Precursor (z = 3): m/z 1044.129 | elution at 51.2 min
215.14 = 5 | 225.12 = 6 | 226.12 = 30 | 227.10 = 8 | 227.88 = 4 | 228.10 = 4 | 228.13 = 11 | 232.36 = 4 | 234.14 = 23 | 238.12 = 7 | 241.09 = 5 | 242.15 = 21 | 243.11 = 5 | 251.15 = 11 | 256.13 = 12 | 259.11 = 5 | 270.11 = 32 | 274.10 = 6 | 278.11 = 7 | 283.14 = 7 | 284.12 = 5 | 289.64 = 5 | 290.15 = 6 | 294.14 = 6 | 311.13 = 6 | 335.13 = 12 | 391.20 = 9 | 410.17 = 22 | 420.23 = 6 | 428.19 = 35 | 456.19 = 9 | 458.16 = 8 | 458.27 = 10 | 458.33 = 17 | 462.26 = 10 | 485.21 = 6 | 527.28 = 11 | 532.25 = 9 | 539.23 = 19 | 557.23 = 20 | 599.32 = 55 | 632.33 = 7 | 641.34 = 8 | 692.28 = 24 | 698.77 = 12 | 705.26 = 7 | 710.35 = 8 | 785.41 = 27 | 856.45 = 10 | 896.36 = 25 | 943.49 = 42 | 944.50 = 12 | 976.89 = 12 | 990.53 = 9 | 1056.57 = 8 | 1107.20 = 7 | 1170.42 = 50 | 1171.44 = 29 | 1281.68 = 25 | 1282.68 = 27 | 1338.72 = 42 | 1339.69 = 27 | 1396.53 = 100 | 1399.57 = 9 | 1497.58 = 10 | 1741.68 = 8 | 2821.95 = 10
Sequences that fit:
  LQLNYLGNYVPN(deam)GWTPEGGC(cam)GFC(cam)NQDR (0.90)
Elemental formula: C136H196N38O44S2; Share of listed intensity explained: 33%; Bond coverage: 9 of 26; Source protein: Multifunctional procollagen lysine hydroxylase and glycosyltransferase LH3 (PLOD3, O60568); Residues: 260-286; Protein's organism: Homo sapiens; Order not fixed by the main ion series: L1-Q2, L3-Y5, L6-V10, P11-W14, P16-C20, G21-F22, N24-Q25, D26-R27
Assignments: 290.15 (y2), 532.25 (y4), 692.28 (y5), 896.36 (y7), 1396.53 (y12), 698.77 (y12 2+), 1497.58 (y13), 976.89 (y17 2+), 242.15 (b2), 632.33 (b5), 225.12 (b2-NH3), 785.41 (b7-NH3), 270.11 (internal PN(deam)G), 284.12 (internal PEG), 335.13 (internal GNY), 391.20 (internal LNY), 456.19 (internal PN(deam)GW), 557.23 (internal PN(deam)GWT)

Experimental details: This one is from Homo sapiens. Conditions of this sample: health: Merkel cell carcinoma; material: extracellular vesicles (exosomes) from cell culture; strain: MCC26. Proteolysis: trypsin. MS2 fragmentation method: HCD.